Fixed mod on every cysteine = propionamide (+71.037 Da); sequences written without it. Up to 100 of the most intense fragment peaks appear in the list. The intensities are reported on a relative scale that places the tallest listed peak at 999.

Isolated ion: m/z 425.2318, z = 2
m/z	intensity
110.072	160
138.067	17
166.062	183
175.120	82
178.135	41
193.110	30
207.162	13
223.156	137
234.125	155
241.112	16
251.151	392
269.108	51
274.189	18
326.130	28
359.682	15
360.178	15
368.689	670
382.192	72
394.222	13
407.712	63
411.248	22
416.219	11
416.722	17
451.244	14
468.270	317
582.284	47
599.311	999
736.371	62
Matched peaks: {"599.311": "y5", "368.689": "y6^2", "251.151": "b2", "468.270": "y4", "110.072": "imm. H", "223.156": "a2", "175.120": "y1", "382.192": "b3", "736.371": "y6", "269.108": "int HM", "582.284": "y5-NH3", "326.130": "int HMG", "411.248": "y3", "274.189": "y2", "416.722": "precursor-NH3^2", "241.112": "int HM-CO", "360.178": "y6-NH3^2", "451.244": "y4-NH3", "394.222": "y3-NH3"}
Assignment: LHMGHVR (confidence 99%)
Modified residues: none
Calculated mass: 848.4439 Da
Share of listed intensity explained: 86%
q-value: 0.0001

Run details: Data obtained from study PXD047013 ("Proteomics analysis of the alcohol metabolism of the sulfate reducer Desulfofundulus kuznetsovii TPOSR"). Material from Desulfofundulus sp. TPOSR was analysed. Sample conditions: strain: TPOSR (DSM 110707); genome: GCF_011393055.1; material: cells; treatment: lactate (20 mM) as electron donor; time: mid-exponential phase. Enzymatic digestion was performed using trypsin. Instrument used: Orbitrap Exploris 480. Fragmentation used: HCD.